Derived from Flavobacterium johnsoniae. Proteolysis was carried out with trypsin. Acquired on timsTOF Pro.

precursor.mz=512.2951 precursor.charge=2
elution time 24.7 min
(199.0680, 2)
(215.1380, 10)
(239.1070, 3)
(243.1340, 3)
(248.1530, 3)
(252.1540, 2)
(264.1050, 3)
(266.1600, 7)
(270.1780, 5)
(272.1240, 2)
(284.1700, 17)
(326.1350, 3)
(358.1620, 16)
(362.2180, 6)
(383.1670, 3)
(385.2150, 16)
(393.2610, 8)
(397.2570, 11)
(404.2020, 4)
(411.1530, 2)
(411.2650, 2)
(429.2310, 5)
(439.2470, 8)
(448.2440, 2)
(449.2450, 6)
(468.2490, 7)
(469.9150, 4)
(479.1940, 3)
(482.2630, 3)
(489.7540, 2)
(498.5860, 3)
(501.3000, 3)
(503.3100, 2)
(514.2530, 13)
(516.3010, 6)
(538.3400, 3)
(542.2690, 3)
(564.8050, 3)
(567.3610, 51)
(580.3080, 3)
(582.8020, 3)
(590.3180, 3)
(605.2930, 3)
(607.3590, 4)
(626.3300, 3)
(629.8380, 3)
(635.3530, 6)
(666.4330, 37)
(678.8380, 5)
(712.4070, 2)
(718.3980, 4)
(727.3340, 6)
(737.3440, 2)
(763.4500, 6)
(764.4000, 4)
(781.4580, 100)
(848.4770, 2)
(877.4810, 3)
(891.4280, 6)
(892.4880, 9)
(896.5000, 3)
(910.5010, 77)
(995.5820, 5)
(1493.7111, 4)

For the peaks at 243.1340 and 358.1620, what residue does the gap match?
The step is 115.0280; aspartate (D) has residue mass 115.0269 and matches it.

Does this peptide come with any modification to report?
No, nothing to report.

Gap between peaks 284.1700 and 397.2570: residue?
The gap is 113.0870, which matches leucine or isoleucine (L/I), residue mass 113.0841.

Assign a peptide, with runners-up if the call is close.
IEDVGLLHK
Posterior probability: 0.99
Close rivals: none

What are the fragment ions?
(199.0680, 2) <n/a>
(215.1380, 10) <a2>
(239.1070, 3) <n/a>
(243.1340, 3) <b2>
(248.1530, 3) <n/a>
(252.1540, 2) <n/a>
(264.1050, 3) <n/a>
(266.1600, 7) <y2-H2O>
(270.1780, 5) <n/a>
(272.1240, 2) <DVG internal>
(284.1700, 17) <y2>
(326.1350, 3) <n/a>
(358.1620, 16) <b3>
(362.2180, 6) <n/a>
(383.1670, 3) <n/a>
(385.2150, 16) <n/a>
(393.2610, 8) <n/a>
(397.2570, 11) <y3>
(404.2020, 4) <n/a>
(411.1530, 2) <n/a>
(411.2650, 2) <n/a>
(429.2310, 5) <n/a>
(439.2470, 8) <b8++>
(448.2440, 2) <n/a>
(449.2450, 6) <n/a>
(468.2490, 7) <n/a>
(469.9150, 4) <n/a>
(479.1940, 3) <n/a>
(482.2630, 3) <n/a>
(489.7540, 2) <n/a>
(498.5860, 3) <n/a>
(501.3000, 3) <n/a>
(503.3100, 2) <n/a>
(514.2530, 13) <b5>
(516.3010, 6) <n/a>
(538.3400, 3) <n/a>
(542.2690, 3) <n/a>
(564.8050, 3) <n/a>
(567.3610, 51) <y5>
(580.3080, 3) <n/a>
(582.8020, 3) <n/a>
(590.3180, 3) <n/a>
(605.2930, 3) <n/a>
(607.3590, 4) <n/a>
(626.3300, 3) <n/a>
(629.8380, 3) <n/a>
(635.3530, 6) <n/a>
(666.4330, 37) <y6>
(678.8380, 5) <n/a>
(712.4070, 2) <n/a>
(718.3980, 4) <n/a>
(727.3340, 6) <n/a>
(737.3440, 2) <n/a>
(763.4500, 6) <y7-H2O>
(764.4000, 4) <n/a>
(781.4580, 100) <y7>
(848.4770, 2) <n/a>
(877.4810, 3) <b8>
(891.4280, 6) <n/a>
(892.4880, 9) <y8-H2O>
(896.5000, 3) <n/a>
(910.5010, 77) <y8>
(995.5820, 5) <n/a>
(1493.7111, 4) <n/a>

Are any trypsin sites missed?
Missed sites: 0.

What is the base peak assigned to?
The peak at m/z 781.4580 is assigned to y7, which represents the last 7 residues (DVGLLHK), charge 1+.

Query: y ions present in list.
y2, y3, y5, y6, y7 and y8.

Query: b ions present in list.
b2, b3, b5 and b8.